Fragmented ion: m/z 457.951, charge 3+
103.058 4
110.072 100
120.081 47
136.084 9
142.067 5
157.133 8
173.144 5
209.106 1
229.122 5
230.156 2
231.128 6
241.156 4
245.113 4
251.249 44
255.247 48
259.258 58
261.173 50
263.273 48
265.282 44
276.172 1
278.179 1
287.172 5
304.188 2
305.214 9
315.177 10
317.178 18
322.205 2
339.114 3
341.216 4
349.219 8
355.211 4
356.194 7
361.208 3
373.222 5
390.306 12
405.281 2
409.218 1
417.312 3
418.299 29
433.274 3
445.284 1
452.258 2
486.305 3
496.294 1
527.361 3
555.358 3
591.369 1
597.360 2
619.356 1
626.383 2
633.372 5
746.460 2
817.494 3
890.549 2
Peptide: [TMTpro]-LHALFIPTR
Probability: 99%
Not ruled out: none in contention
Modified residues: a TMTpro tag on the N-terminus; Formula: C59[13C]7H107N15[15N]2O14; Matched intensity: 36%; Cleavages seen: 7 of 8; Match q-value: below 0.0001; Neutral mass: 1370.831 Da; Residues whose order the peaks leave open: T8-R9
Fragment assignments:
* 110.072 = imm(H)
* 120.081 = imm(F)
* 418.299 = b1
* 390.306 = a1
* 305.214 = intact tag
* 356.194 = y3-17
* 373.222 = y3
* 633.372 = y5
* 355.211 = y3-18
* 555.358 = b2
* 527.361 = a2
* 486.305 = y4
* 817.494 = y7
* 626.383 = b3
* 746.460 = y6
* 276.172 = y2
* 445.284 = int(ALFI)
* 278.179 = b2(2+)

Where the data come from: The sample derives from Cricetulus griseus. Conditions of this sample: run type: fraction series; strain: CHO-K1 GS; material: cells; extract: tryptic peptides, high pH reversed-phase fraction; fraction: fraction 4. Protease: trypsin. Note that the instrument was timsTOF Pro.